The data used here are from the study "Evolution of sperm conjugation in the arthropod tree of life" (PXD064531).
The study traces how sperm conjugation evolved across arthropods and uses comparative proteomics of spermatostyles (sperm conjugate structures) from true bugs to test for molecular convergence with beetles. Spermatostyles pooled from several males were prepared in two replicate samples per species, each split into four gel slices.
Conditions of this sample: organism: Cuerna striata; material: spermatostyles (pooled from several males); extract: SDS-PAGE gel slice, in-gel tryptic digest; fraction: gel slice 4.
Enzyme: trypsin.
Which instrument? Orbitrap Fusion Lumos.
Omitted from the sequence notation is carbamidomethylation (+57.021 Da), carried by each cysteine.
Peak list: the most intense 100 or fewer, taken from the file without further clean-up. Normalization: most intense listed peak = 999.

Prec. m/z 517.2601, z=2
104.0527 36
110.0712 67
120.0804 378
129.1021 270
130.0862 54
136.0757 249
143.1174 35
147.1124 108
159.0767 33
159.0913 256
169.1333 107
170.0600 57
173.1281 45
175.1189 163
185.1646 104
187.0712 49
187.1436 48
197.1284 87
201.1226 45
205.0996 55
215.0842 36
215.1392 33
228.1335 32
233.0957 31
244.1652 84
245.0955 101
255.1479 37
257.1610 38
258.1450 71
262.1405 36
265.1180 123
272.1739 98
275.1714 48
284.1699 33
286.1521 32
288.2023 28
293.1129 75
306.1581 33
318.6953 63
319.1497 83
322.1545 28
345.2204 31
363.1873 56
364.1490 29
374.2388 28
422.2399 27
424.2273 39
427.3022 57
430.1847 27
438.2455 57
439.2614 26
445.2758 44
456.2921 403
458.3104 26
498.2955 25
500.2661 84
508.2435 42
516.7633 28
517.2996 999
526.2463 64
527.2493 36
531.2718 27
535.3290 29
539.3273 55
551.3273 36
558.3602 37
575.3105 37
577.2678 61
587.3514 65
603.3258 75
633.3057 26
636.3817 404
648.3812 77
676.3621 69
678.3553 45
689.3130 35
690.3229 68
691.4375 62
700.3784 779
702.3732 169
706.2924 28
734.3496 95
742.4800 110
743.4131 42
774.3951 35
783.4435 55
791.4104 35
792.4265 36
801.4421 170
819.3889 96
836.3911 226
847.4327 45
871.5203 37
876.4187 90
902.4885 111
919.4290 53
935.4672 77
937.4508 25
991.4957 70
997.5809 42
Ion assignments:
y1 +R 175.1189
y2 +I 288.2023
y4 +PA 456.2921
y5 +M(ox) 603.3258
y6 +P 700.3784
y7^2+ +F 424.2273
b2 +AD 187.0712
y4-NH3 439.2614
y5-CH4SO 539.3273
y6-CH4SO 636.3817
y7-CH4SO 783.4435
a2 159.0767
imm M 104.0527
imm F 120.0804
Top hit: ADFPM(ox)PAIR (0.99)
Molecular formula: C46H72N12O13S
Mass error: -0.6 ppm
Share of listed intensity explained: 28%
Backbone bonds with an ion: 6 of 8
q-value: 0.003
Observed mass: 1032.506 Da
Residues the ladder does not order: A1-D2, P6-A7
Likely also present: YEALLAVQK, 2+, precursor 517.80. Ions: y1 147.1124, y2 275.1714, b2 293.1129, b3 364.1490, y3 374.2388, y4 445.2758, y5 558.3602, y7 742.4800, y8 871.5203